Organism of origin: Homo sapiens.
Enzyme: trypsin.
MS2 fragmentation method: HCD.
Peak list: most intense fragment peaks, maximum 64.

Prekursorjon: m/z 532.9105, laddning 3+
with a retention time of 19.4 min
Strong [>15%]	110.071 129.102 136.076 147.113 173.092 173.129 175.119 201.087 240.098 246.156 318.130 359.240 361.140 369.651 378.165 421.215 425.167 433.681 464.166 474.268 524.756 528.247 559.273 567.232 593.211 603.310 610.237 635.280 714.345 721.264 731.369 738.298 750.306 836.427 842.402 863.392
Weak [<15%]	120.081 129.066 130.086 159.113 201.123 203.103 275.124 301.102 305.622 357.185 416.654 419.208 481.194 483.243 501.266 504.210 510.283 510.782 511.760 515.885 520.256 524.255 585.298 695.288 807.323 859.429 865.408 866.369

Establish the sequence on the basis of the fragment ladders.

With a charge of 3+, the precursor at m/z 532.9105 amounts to 1595.710 Da as a neutral molecule.

Reading from the C-terminal end, the y series starts at water plus a proton (19.018):
y1 175.119: +156.101 = R
y2 246.156: +71.037 = A
y3 359.240: +113.084 = L/I
y4 474.268: +115.028 = D
y5 603.310: +129.042 = E
y6 731.369: +128.059 = Q
y7 859.429: +128.060 = Q
Subtracting the last y ion from MH+: 737.29 = an unread stretch

b series (read from the N-terminus; start 1.007, a proton):
b2 318.130: +317.123 = a gap consistent with M + W
b3 481.194: +163.064 = Y
b4 610.237: +129.043 = E
b5 738.298: +128.061 = Q

Putting the steps together: (317.123 Da)YEQQQEDLAR. This is not a full sequence. L = Leu or Ile.

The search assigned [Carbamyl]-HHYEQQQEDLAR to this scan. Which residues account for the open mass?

Gap 317.123 -> [Carbamyl]-HH (317.124)
Calculated mass 1595.708 Da; observed 1595.710 Da.

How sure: 99%
Ion assignments: 175.12 [y1] | 246.16 [y2] | 359.24 [y3] | 474.27 [y4] | 603.31 [y5] | 731.37 [y6] | 859.43 [y7] | 318.13 [b2] | 481.19 [b3] | 610.24 [b4] | 305.62 [b4²⁺] | 738.30 [b5] | 369.65 [b5²⁺] | 433.68 [b6²⁺] | 585.30 [y5-H2O] | 714.35 [y6-NH3] | 357.19 [y6-H2O²⁺] | 842.40 [y7-NH3] | 421.22 [y7-H2O²⁺] | 721.26 [b5-NH3] | 361.14 [b5-NH3²⁺] | 425.17 [b6-NH3²⁺] | 110.07 [imm H] | 136.08 [imm Y]